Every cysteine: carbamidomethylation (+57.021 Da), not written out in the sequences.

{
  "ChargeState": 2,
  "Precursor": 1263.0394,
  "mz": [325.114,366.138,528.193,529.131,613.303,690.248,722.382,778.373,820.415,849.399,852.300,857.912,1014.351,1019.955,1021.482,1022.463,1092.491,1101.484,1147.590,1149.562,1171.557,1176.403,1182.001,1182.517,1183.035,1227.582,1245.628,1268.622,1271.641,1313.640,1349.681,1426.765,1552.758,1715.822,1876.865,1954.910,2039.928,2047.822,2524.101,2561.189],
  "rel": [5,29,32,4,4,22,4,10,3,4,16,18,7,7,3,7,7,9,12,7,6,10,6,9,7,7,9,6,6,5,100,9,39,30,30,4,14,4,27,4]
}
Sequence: KNQDDDDDDDDGFFGPALPPGFK
Assignment confidence: toss-up
Alternatives: none in contention
Precursor neutral mass: 2524.064 Da
Interpreted peaks: y13 = 1349.681, b10 = 1176.403

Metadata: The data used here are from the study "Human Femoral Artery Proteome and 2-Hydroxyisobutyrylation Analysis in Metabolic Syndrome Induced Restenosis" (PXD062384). Origin (species): Homo sapiens. Tissue ground in liquid nitrogen, lysed in Triton X-100 buffer with protease inhibitors, acetone precipitated, trypsin digested, reduced and alkylated, desalted on Strata X SPE; Khib peptide enrichment for the modification analysis; timsTOF Pro LC-MS/MS. The enzyme used for digestion was trypsin. MS instrument: timsTOF Pro. The software merged each recognised isotope cluster into one peak at charge 1.